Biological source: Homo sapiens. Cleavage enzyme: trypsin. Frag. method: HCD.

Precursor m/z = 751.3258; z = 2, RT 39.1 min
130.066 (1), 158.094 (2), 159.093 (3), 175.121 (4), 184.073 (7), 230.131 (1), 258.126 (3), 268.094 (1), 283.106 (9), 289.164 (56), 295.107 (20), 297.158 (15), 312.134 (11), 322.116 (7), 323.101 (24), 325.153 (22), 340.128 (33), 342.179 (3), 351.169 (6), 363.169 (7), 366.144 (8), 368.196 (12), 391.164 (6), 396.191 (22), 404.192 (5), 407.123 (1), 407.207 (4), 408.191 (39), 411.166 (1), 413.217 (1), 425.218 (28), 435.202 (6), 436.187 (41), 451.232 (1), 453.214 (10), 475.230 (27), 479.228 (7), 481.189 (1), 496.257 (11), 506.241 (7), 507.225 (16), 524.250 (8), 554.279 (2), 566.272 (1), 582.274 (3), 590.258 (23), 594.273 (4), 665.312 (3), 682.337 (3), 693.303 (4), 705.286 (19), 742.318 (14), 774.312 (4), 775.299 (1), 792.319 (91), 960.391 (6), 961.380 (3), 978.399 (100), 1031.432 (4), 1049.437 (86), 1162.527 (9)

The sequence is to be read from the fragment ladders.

Precursor: m/z 751.3258; charge: 2+; neutral mass: 1500.637 Da.

y-ion ladder, read starting at the C-terminus, from H2O plus a proton (19.018):
y1 175.121: +156.103 = R
y ion 289.164: +114.043 = a mass that would fit N, or G + G
y ion 404.192: +115.028 = D
y ion 475.230: +71.038 = A
y ion 590.258: +115.028 = D
y ion 705.286: +115.028 = D
y ion 792.319: +87.033 = S
y ion 978.399: +186.080 = W
y ion 1049.437: +71.038 = A
y ion 1162.527: +113.090 = L/I
From the final y ion to the full peptide (MH+): 339.12 = a stretch that the mass alone does not identify

b ions in order from the N-terminus, measured from a proton (1.007):
b ion 283.106: +282.099 = a stretch that the mass alone does not identify
b ion 340.128: +57.022 = G
b ion 453.214: +113.086 = L/I
b ion 524.250: +71.036 = A

So far the sequence reads {282.099}GLAWSDDAD{114.043}R, with masses in place of the unread parts. Leu and Ile weigh the same, so both are written L.

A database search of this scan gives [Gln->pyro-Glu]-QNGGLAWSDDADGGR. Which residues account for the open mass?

The gap of 282.099 is [Gln->pyro-Glu]-QNG, calculated 282.096.
The gap of 114.043 is GG, calculated 114.043.
Calculated mass 1500.623 Da; observed 1500.637 Da.

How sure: almost certain
Peaks accounted for: y1-NH3 at 158.094, immonium W at 159.093, y1 at 175.121, internal AW-CO at 230.131, internal AW at 258.126, b3 at 283.106, y3 at 289.164, a4 at 312.134, b4-H2O at 322.116, b4-NH3 at 323.101, b4 at 340.128, internal NGGL at 342.179, y4 at 404.192, a5 at 425.218, b5-H2O at 435.202, b5-NH3 at 436.187, b5 at 453.214, y5 at 475.230, y9-NH3++ at 481.189, a6 at 496.257, b6-H2O at 506.241, b6-NH3 at 507.225, b6 at 524.250, y6 at 590.258, b7-NH3 at 693.303, y7 at 705.286, precursor-H2O++ at 742.318, y8-H2O at 774.312, y8-NH3 at 775.299, y8 at 792.319, y9-H2O at 960.391, y9-NH3 at 961.380, y9 at 978.399, y10-H2O at 1031.432, y10 at 1049.437, y11 at 1162.527